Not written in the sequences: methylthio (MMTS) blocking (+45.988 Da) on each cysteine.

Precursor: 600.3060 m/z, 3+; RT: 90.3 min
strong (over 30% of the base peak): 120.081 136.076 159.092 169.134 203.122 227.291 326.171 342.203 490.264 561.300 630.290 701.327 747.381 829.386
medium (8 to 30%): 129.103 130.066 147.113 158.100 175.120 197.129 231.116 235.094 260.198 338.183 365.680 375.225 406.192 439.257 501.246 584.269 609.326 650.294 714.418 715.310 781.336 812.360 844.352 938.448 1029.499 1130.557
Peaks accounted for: 136.08 Imm-Y, 175.12 y1, 203.12 a2, 231.12 b2, 326.17 internal PVE, 338.18 y2, 342.20 internal VEL, 406.19 y6-H2O²⁺, 439.26 internal PVEL, 501.25 y3, 630.29 y4, 701.33 y5, 812.36 y6-NH3, 829.39 y6, 1029.50 y8, 1130.56 y9
Call: MVPVELTSIQAEYYR [secure]
Precursor error: -0.5 ppm; Backbone bonds with an ion: 9 of 14; Neutral mass: 1797.896 Da; Residues whose order the peaks leave open: M1-V2, P3-L6, S8-I9

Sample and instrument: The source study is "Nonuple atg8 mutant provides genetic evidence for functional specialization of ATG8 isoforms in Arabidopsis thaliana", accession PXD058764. Sample species: Arabidopsis thaliana. Protease for the digest: trypsin. Instrument = Orbitrap Exploris 480; fragmentation = HCD.